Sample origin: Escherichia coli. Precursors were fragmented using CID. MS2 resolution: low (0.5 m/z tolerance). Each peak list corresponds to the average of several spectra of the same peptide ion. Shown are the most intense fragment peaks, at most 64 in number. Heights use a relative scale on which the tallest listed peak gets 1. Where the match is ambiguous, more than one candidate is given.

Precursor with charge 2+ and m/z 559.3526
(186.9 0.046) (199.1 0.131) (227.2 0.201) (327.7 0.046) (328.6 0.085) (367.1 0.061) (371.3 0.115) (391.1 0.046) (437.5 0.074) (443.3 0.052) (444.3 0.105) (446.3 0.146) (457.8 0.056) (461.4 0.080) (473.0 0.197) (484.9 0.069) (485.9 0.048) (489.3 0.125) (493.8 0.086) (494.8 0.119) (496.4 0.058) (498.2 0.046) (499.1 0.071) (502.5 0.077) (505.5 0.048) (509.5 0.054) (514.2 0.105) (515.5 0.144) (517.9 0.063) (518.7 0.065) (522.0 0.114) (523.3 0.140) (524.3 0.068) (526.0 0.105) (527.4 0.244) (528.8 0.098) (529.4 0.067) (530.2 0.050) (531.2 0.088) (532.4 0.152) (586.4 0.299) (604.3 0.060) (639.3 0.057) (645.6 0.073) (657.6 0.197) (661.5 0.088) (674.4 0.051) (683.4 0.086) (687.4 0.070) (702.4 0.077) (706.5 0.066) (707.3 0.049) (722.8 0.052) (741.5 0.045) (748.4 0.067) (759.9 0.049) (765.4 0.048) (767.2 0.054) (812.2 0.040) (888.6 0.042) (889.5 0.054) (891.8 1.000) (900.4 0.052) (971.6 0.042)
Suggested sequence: LLFSALLAAAK (near certain)
Modified residues: none; Molecular formula: C54H92N12O13; Share of listed intensity explained: 37%; Source protein: Cardiolipin synthase C (clsC, P75919); Protein's organism: Escherichia coli
Fragment ions: a2 at 199.1 | b2 at 227.2 | b4-H2O at 443.3 | y9(2+) at 446.3 | b4 at 461.4 | b5 at 532.4 | y6 at 586.4 | b6 at 645.6 | y7 at 657.6 | y9 at 891.8 | b10 at 971.6